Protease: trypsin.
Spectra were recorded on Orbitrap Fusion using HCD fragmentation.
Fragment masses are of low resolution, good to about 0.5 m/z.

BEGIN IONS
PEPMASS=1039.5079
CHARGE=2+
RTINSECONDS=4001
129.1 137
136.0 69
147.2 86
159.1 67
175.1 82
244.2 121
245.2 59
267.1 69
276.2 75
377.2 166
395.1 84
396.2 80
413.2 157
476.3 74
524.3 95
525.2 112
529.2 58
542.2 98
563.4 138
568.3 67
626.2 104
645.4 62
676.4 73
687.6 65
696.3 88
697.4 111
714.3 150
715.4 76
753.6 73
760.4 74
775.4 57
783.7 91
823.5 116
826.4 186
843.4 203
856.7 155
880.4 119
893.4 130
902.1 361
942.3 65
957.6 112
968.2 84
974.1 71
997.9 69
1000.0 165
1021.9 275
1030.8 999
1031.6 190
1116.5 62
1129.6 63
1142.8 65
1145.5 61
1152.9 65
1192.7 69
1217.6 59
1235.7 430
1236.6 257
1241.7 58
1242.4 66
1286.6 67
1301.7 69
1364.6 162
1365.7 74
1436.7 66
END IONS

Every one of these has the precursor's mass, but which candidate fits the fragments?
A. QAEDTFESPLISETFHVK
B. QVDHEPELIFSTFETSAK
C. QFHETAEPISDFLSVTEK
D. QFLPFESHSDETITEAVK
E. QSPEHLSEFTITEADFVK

The answer is C. Looking at matched b and y ions, we get 2 for A, 2 for B, 14 for C, 3 for D and 2 for E.

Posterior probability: 99%
Ions assigned: 129.1 = y1-H2O | 147.2 = y1 | 377.2 = y3 | 395.1 = b3-H2O | 413.2 = b3 | 476.3 = y4 | 524.3 = b4-H2O | 525.2 = b4-NH3 | 542.2 = b4 | 563.4 = y5 | 626.2 = b5-NH3 | 676.4 = y6 | 696.3 = b6-H2O | 697.4 = b6-NH3 | 714.3 = b6 | 715.4 = b6 isotope | 823.5 = y7 | 826.4 = b7-NH3 | 843.4 = b7 | 902.1 = y16++ or b16++ | 1030.8 = parent-H2O++ | 1217.6 = y11-H2O | 1235.7 = y11 | 1236.6 = y11 isotope | 1364.6 = y12 | 1365.7 = y12 isotope